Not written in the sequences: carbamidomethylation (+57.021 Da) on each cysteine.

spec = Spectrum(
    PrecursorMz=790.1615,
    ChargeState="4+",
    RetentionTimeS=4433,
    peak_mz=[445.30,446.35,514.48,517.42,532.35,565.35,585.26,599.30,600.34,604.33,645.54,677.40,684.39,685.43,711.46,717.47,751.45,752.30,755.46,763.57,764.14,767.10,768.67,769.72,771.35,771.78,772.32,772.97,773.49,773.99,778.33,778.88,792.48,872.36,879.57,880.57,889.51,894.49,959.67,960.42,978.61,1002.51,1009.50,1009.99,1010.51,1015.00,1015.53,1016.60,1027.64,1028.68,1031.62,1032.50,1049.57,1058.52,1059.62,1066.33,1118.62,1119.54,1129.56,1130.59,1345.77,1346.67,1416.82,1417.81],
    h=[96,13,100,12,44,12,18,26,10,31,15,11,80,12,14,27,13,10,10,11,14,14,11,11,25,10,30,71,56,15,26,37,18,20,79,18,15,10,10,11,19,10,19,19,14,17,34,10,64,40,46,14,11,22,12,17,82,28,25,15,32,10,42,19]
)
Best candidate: LADEAVCIGEAPSNQSYLVIPNVLSAAISR
Conf.: 0.90
Modified residues: only the fixed ones; Elemental formula: C137H225N37O46S; Calculated monoisotopic mass: 3156.6125 Da; Intensity explained: 31%; Cleavages seen: 11 of 29; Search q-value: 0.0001; Measured neutral mass: 3156.617 Da; Residues whose order the peaks leave open: L1-V6, C7-I8, G9-E10, P12-Q15, S16-V19, P21-V23, A27-R30
Peaks accounted for:
- 446.35: y_4
- 517.42: y_5
- 604.33: y_6
- 717.47: y_7
- 1027.64: y_10
- 514.48: y_10^2
- 1015.53: y_19^2
- 599.30: b_6
- 872.36: b_8
- 1058.52: b_10
- 1129.56: b_11
- 778.33: b_15^2
- 1009.50: b_19^2
- 1066.33: b_20^2
- 894.49: b_17-H2O^2
- 600.34: b_6 13C
- 1028.68: y_10 13C
- 1059.62: b_10 13C
- 1130.59: b_11 13C

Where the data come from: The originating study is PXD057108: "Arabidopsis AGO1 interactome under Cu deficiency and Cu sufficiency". The material is from Arabidopsis thaliana. The sample: strain: Col-0; material: seedlings; time: 12 days growth; extract: Strep-Tactin affinity purification of TST-AGO1 complexes. Digestion of the proteins employed trypsin. The spectra come from Orbitrap Fusion, and fragmentation was by CID. Fragments were measured at unit resolution, so match them within 0.5 m/z.